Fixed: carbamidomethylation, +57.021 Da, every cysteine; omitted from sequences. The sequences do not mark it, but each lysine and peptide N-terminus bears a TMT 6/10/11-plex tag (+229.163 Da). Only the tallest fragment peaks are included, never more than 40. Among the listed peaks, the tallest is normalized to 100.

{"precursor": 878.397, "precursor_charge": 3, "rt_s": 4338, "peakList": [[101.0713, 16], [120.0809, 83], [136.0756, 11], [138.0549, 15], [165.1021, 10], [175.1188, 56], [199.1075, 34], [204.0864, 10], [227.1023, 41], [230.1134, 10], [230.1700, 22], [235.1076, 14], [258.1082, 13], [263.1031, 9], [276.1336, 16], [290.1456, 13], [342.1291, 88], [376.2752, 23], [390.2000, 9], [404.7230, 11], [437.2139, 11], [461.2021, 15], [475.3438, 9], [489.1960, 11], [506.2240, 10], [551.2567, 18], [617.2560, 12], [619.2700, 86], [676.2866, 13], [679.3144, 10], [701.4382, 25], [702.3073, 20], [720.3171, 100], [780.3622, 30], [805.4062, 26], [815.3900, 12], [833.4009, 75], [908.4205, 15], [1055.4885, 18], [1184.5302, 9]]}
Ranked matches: {"CNDTIPEDFQEFQTQNFDR": "high, 99%"}
Formula: C110[13C]4H166N29[15N]O40S | Theoretical neutral mass: 2632.1703 Da | Explained intensity: 86% | Protein's organism: Homo sapiens | Stretches of unproven order: N2-D3, P6-Q10
Matched peaks: b4+ = 720.3171, internal PED = 342.1291, b3+ = 619.2700, imm(F) = 120.0809, b5+ = 833.4009, y1+ = 175.1188, internal PE = 227.1023, internal PE-CO = 199.1075, y6+ = 780.3622, a5+ = 805.4062, cleaved tag = 230.1700, b4-H2O+ = 702.3073, y8+ = 1055.4885, y4+ = 551.2567, y4++ = 276.1336, imm(Q) = 101.0713, y7+ = 908.4205, internal DF-CO = 235.1076, y2+ = 290.1456, internal QE = 258.1082, b5-H2O+ = 815.3900, internal PEDFQ = 617.2560, internal PEDF = 489.1960, y3+ = 437.2139, y5+ = 679.3144, internal QT = 230.1134, internal EFQT = 506.2240, b1+ = 390.2000, internal DF = 263.1031, y9+ = 1184.5302

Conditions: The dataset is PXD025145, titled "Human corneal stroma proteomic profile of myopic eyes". Source organism: Homo sapiens. Cross-sectional case-control study comparing the corneal stroma proteome of eyes with low versus high myopia, using lenticules removed during small incision lenticule extraction surgery. Nine eyes per group were pooled into three mixtures per group, labelled with TMT and analysed together in one multiplex split into fractions; key proteins were validated by PRM. Sample conditions: run type: fraction series; material: corneal stroma tissue (surgical lenticule); clinical group: myopia; tmt channels: low myopia (3 pools) and high myopia (3 pools); fraction: fraction 2. Peptides were produced with trypsin as the protease. Recorded with HCD fragmentation (instrument: Q Exactive).